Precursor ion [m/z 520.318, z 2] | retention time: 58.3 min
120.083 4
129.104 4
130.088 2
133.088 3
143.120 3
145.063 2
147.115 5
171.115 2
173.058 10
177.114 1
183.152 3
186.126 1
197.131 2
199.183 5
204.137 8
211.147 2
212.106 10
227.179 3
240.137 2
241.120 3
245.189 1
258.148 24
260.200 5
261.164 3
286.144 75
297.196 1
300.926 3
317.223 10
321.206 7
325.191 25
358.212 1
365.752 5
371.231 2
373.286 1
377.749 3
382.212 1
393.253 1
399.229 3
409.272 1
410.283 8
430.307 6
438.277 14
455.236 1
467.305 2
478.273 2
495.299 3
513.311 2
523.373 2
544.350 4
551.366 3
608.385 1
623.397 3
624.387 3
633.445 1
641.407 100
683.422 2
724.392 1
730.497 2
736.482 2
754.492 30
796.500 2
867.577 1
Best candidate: DGLLPNLLGK
ID confidence: confident
Modifications: none; Calculated mass: 1038.6073 Da; Explained intensity: 83%; Neutral mass: 1038.621 Da; Stretches of unproven order: D1-G2
Fragment matches:
129.104  y1-H2O
130.088  y1-NH3
143.120  int(GL-CO)
145.063  a2
147.115  y1
171.115  int(GL)
173.058  b2
183.152  int(LP-CO)
186.126  y2-H2O
199.183  int(LL-CO)
204.137  y2
211.147  int(LP)
212.106  int(PN)
227.179  int(LL)
258.148  a3
286.144  b3
317.223  y3
321.206  y6²⁺
325.191  int(LPN)
371.231  a4
377.749  y7²⁺
399.229  b4
430.307  y4
438.277  int(LLPN)
478.273  b5-H2O
495.299  int(PNLLG)
544.350  y5
641.407  y6
754.492  y7
867.577  y8

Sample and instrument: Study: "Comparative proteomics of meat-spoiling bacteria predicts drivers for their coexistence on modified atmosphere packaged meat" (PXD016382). Recorded for this sample: material: bacterial cells; medium: meat simulation medium; time: exponential growth phase. The proteins underwent trypsin digestion. Instrument: Q Exactive HF-X, HCD.